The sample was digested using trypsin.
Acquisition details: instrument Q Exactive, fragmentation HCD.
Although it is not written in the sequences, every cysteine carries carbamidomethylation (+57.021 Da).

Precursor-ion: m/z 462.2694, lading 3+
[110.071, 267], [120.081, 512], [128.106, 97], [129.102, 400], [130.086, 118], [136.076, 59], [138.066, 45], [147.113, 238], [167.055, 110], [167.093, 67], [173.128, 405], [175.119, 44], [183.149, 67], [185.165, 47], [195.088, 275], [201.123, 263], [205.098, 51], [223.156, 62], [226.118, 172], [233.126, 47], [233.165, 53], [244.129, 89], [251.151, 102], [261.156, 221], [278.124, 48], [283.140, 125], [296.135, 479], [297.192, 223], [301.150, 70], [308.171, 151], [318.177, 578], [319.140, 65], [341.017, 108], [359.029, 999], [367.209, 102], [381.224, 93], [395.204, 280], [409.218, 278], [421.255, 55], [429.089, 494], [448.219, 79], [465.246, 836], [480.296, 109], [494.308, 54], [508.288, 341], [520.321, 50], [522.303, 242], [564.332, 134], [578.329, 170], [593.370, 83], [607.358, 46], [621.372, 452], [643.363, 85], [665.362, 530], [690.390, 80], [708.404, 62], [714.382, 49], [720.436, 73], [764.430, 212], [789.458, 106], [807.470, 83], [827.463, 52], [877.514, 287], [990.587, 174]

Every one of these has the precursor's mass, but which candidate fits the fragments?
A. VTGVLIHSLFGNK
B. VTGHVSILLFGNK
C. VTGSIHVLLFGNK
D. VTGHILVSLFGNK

D, VTGHILVSLFGNK. Per candidate, the matched b and y ions number 12 for A, 12 for B, 10 for C and 17 for D.

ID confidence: secure
Ions assigned: 147.113: y1; 261.156: y2; 318.177: y3; 465.246: y4; 233.126: y4²⁺; 578.329: y5; 665.362: y6; 764.430: y7; 877.514: y8; 564.332: y10²⁺; 643.363: y12²⁺; 201.123: b2; 395.204: b4; 508.288: b5; 621.372: b6; 720.436: b7; 807.470: b8; 129.102: y1-H2O; 130.086: y1-NH3; 244.129: y2-NH3; 301.150: y3-NH3; 448.219: y4-NH3; 789.458: b8-H2O; 173.128: a2; 367.209: a4; 480.296: a5; 167.093: internal GH-CO; 195.088: internal GH; 205.098: internal FG; 223.156: internal HI-CO; 251.151: internal HI; 278.124: internal TGH-H2O; 296.135: internal TGH; 308.171: internal GHI; 319.140: internal FGN; 409.218: internal TGHI; 421.255: internal GHIL; 110.071: immonium H; 120.081: immonium F